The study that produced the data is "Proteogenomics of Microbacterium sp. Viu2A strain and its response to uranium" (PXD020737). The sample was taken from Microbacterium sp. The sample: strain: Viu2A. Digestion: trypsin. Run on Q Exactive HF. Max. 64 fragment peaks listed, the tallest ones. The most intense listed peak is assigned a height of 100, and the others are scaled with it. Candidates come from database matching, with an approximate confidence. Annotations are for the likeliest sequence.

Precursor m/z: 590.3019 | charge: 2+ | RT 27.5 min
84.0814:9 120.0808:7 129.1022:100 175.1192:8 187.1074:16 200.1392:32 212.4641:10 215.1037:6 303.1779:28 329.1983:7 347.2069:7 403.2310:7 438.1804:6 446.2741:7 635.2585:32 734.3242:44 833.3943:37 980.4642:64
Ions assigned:
  175.1192 y1
  303.1779 y3
  635.2585 y6
  734.3242 y7
  833.3943 y8
  980.4642 y9
  200.1392 b2
  347.2069 b3
  446.2741 b4
  329.1983 b3-H2O
  84.0814 Imm-K-NH3
  120.0808 Imm-F
Best hit: AKFVVGC[Carbamidomethyl]DGAR
Chance of being right: 0.99
Modified residues: carbamidomethylation on C7
Elemental formula: C50H82N16O15S
Theoretical neutral mass: 1178.5866 Da
Backbone bonds with an ion: 6 of 10
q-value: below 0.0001
Order not fixed by the main ion series: A1-K2, G6-D8, G9-A10